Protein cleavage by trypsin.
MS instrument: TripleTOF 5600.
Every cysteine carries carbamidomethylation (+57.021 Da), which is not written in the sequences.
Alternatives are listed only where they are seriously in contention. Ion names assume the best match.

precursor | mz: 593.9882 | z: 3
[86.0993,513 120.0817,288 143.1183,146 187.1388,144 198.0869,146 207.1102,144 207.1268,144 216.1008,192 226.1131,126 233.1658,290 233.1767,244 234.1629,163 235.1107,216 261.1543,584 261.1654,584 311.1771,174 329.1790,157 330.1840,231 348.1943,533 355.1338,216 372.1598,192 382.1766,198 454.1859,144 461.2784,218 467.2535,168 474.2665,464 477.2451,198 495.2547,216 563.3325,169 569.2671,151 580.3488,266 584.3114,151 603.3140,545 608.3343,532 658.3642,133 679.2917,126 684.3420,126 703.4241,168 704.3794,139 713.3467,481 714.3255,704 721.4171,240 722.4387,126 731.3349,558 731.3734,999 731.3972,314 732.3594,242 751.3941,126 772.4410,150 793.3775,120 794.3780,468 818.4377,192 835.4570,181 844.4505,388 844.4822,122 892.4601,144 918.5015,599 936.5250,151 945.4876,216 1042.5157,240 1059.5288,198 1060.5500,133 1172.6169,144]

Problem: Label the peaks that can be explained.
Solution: 261.1543: y2+ +NK, 474.2665: y4+ +NV, 603.3140: y5+ +E, 731.3734: y6+ +Q, 844.4505: y7+ +L, 945.4876: y8+ +T, 1059.5288: y9+ +N, 1172.6169: y10+ +L, 348.1943: b3+ +IFS, 495.2547: b4+ +F, 608.3343: b5+ +L, 721.4171: b6+ +L, 835.4570: b7+ +N, 936.5250: b8+ +T, 713.3467: y6-H2O+, 714.3255: y6-NH3+, 1042.5157: y9-NH3+, 751.3941: y13-H2O++, 330.1840: b3-H2O+, 477.2451: b4-H2O+, 703.4241: b6-H2O+, 818.4377: b7-NH3+, 918.5015: b8-H2O+, 233.1658: a2+, 580.3488: a5+, 329.1790: internal LNT, 382.1766: internal FSF, 86.0993: imm L/I, 120.0817: imm F

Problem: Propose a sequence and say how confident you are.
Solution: IFSFLLNTLQENVNK [99%]

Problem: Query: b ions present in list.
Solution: b3, b4, b5, b6, b7 and b8.

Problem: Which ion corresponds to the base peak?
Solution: m/z 731.3734, ion y6+, the last 6 residues (QENVNK), charge 1+.